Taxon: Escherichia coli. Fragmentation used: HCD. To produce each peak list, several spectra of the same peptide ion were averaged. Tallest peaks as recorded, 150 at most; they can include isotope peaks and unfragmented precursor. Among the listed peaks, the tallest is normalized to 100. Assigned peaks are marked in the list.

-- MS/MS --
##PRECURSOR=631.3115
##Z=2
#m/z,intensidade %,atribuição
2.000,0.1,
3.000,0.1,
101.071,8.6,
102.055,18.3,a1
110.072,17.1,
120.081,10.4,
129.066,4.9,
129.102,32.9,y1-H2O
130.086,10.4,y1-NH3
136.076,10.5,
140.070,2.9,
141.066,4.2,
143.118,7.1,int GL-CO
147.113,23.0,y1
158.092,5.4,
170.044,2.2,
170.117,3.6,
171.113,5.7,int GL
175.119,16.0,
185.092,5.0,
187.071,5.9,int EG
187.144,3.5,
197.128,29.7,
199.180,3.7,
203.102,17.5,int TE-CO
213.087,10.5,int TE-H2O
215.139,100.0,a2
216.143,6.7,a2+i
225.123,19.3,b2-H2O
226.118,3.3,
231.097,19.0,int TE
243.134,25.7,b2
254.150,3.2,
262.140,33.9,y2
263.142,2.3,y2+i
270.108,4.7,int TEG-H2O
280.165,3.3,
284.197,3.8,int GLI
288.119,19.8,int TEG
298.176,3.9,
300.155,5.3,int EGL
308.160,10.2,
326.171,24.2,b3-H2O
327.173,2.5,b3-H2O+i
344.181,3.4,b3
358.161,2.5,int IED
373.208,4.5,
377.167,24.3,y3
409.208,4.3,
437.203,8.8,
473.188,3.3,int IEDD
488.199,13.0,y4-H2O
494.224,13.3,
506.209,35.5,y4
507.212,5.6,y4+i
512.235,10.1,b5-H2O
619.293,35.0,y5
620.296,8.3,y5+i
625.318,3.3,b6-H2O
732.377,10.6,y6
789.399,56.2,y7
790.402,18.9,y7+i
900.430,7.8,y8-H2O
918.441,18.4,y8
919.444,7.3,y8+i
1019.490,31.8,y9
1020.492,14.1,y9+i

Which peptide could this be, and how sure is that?
ELTEGLIEDDK
Confidence: confident, 99%
Other possibilities: none

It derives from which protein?
ATP-dependent DNA helicase Rep (rep, P09980), residues 119 to 129.

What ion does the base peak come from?
The ion observed at m/z 215.139 is a2. It represents the first 2 residues (EL), charge 1+, minus CO.

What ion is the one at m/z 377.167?
The peak at m/z 377.167 is assigned to y3, which represents the last 3 residues (DDK), charge 1+.

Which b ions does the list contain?
b2 and b3.